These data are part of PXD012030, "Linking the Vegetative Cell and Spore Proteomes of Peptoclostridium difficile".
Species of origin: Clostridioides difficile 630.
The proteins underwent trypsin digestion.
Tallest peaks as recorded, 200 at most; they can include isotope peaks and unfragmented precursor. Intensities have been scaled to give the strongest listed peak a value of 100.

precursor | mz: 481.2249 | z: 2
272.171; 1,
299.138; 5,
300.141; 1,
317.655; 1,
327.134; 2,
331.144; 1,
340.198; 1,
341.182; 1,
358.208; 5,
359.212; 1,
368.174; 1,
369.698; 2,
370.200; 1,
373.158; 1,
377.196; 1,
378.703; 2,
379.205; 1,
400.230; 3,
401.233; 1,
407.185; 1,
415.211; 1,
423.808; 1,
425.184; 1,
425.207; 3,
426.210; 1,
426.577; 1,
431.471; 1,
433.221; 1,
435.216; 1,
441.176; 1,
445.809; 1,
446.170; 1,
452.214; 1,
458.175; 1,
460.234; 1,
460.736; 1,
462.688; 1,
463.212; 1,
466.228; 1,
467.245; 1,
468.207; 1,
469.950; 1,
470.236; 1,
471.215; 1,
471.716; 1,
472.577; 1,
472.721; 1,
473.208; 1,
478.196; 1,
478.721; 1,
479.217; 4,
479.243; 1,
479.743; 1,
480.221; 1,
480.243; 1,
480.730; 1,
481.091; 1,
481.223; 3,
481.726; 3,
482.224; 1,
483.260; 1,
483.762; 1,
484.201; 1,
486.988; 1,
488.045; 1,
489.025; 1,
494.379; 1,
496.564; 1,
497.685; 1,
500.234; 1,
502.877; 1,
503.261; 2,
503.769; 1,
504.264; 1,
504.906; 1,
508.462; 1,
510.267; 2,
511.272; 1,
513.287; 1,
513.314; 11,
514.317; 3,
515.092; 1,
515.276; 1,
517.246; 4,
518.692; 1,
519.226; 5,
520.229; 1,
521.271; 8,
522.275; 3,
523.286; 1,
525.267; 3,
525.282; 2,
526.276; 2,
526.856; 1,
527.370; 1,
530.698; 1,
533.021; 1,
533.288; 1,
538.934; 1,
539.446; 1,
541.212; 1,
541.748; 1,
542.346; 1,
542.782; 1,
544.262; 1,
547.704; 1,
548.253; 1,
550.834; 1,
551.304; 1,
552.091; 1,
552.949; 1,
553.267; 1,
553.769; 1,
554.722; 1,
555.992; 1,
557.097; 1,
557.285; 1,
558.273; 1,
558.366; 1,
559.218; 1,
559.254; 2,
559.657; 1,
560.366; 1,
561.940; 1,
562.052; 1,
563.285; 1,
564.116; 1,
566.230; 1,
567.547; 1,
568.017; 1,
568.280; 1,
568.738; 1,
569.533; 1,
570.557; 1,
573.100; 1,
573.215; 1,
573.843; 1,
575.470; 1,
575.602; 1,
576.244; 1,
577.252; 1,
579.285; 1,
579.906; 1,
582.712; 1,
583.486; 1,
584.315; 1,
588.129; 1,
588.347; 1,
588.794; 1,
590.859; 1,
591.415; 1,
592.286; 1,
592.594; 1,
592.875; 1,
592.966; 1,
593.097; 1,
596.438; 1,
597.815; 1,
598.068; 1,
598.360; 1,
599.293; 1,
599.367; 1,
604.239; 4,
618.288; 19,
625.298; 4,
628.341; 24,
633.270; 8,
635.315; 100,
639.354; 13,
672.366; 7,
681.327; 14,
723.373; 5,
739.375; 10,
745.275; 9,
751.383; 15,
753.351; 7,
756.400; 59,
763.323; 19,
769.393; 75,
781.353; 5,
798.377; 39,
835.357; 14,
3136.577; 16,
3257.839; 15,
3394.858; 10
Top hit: YYNYPNK
Conf.: confident, 99%
Other contenders: none in contention
Monoisotopic mass: 960.4341 Da
Error: +1.2 ppm
Backbone bonds with an ion: 4 of 6
Protein's organism: Clostridioides difficile
Explained peaks: y(5) = 635.315, y(6) = 798.377, y(5)-NH3 = 618.288, y(4) = 521.271, a(2) = 299.138, y(6)-NH3 = 781.353, y(3) = 358.208, b(4) = 604.239, p++ = 481.223, p++ 13C = 481.726, y(4) 13C = 522.275, b(2) = 327.134, y(4)-H2O = 503.261, a(4) = 576.244, b(3) = 441.176, y(3) 13C = 359.212, a(2) 13C = 300.141, p++ 13C2 = 482.224, y(3)-H2O = 340.198, y(3)-NH3 = 341.182